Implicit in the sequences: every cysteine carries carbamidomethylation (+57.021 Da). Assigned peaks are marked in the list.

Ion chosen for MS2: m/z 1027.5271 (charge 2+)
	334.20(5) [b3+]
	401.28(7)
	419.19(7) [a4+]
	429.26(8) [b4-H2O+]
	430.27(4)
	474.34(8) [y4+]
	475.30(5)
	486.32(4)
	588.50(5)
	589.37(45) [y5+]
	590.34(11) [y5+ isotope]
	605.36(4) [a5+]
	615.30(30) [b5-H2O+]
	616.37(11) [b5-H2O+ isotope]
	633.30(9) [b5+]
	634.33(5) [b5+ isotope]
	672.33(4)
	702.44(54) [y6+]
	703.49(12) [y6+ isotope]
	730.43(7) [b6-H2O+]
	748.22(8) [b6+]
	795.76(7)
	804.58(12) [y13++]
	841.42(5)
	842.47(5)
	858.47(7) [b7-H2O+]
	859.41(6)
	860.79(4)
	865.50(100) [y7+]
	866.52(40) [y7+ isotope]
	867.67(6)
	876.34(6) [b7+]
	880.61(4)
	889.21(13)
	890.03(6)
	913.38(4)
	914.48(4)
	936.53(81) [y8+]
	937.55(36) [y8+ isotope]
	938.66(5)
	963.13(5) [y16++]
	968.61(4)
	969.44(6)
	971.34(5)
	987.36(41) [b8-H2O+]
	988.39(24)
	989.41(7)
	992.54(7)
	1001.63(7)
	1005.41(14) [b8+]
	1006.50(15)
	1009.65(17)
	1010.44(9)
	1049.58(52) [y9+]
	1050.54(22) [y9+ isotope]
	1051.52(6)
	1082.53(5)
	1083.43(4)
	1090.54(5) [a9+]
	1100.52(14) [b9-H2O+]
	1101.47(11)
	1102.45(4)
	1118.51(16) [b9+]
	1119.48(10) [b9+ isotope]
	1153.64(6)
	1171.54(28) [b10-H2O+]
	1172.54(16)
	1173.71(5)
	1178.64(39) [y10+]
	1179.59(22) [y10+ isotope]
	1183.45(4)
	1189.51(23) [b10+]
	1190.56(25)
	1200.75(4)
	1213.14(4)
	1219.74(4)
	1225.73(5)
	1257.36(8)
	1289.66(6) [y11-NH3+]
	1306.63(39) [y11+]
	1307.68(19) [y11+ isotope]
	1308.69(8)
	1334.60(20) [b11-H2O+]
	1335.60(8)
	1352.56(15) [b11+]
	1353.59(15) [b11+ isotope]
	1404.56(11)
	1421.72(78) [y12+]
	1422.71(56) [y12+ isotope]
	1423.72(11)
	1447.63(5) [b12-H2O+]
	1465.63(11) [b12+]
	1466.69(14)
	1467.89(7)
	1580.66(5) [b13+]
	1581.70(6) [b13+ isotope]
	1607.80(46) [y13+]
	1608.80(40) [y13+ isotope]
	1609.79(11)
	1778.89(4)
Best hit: EFGLWDQELAYIDTLLK [very strong]
Mass error: -0.6 ppm; Explained intensity: 75%; Order not shown by the fragments: F2-G3, T14-K17

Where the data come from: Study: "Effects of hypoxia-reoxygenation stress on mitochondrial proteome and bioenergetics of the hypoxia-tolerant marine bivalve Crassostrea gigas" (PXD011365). The material is from Magallana gigas. The sample: material: gill mitochondria; extract: phosphoprotein-enriched mitochondrial proteins. Digest: trypsin. Fragment masses are of low resolution, good to about 0.5 m/z.